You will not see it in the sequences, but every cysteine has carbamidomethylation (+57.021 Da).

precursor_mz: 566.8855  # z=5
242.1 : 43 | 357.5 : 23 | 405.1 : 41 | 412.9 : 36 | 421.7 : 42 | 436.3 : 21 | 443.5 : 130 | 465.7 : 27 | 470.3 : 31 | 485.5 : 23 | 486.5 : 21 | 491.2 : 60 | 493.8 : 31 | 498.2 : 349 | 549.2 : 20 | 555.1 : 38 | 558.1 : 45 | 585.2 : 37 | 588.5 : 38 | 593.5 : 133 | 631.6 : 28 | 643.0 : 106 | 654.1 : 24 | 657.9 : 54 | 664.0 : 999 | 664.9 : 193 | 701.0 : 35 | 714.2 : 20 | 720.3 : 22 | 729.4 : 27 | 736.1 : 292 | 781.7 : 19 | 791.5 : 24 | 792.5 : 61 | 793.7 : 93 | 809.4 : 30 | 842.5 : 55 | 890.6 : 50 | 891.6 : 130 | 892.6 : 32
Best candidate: AREIDEQPETELLSEYHSFKPVGR (0.90)
Elemental formula: C124H192N34O42; Cleavages seen: 2 of 23; Protein's organism: Staphylococcus aureus; Measured neutral mass: 2829.391 Da
Annotated peaks: y(17)^3 664.0; b(6) 714.2; b(7) 842.5

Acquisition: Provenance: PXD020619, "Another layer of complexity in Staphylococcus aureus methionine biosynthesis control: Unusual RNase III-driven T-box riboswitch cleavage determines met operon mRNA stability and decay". Sampled organism(s): Staphylococcus aureus subsp. aureus str. Newman. Conditions of this sample: strain: Newman; material: cells; medium: chemically defined medium without methionine; treatment: methionine addition after methionine deprivation; dose: 10 mM methionine. Proteins were cut into peptides with trypsin. Fragments were measured at unit resolution, so match them within 0.5 m/z.